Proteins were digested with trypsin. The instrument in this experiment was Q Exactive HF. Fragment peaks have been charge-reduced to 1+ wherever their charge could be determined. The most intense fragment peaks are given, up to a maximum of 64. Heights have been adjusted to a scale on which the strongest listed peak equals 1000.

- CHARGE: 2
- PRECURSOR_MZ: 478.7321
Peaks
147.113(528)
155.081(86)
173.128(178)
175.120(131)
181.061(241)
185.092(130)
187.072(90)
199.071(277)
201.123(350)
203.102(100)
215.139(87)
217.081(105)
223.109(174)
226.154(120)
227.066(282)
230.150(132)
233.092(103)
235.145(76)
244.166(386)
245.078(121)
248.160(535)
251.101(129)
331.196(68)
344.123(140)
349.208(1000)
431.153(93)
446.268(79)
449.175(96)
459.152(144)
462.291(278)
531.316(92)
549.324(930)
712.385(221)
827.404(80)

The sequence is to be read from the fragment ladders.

Precursor: m/z 478.7321; charge: 2+; neutral mass: 955.450 Da.

y ions, from the C-terminus, starting at water plus a proton (19.018):
y1 147.113: +128.095 = K
y2 248.160: +101.047 = T
y3 349.208: +101.048 = T
y4 462.291: +113.083 = L/I
y5 549.324: +87.033 = S
y6 712.385: +163.061 = Y
y7 827.404: +115.019 = D
Interval from the last y ion to the full peptide (MH+): 129.05 = E

With a calculated mass of 955.450 Da, EDYSITTK is the matched peptide. These steps cannot tell L from I.

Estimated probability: 0.99
Fragment assignments:
- y1 +K, 147.113
- y2 +T, 248.160
- y3 +T, 349.208
- y4 +I, 462.291
- y5 +S, 549.324
- y6 +Y, 712.385
- y7 +D, 827.404
- b2 +ED, 245.078
- y2-H2O, 230.150
- y3-H2O, 331.196
- y5-H2O, 531.316
- b2-H2O, 227.066
- a2, 217.081
- SI-CO internal, 173.128
- TT-H2O internal, 185.092
- SI internal, 201.123
- TT internal, 203.102
- IT internal, 215.139
- YS-CO internal, 223.109
- YS-H2O internal, 233.092
- YS internal, 251.101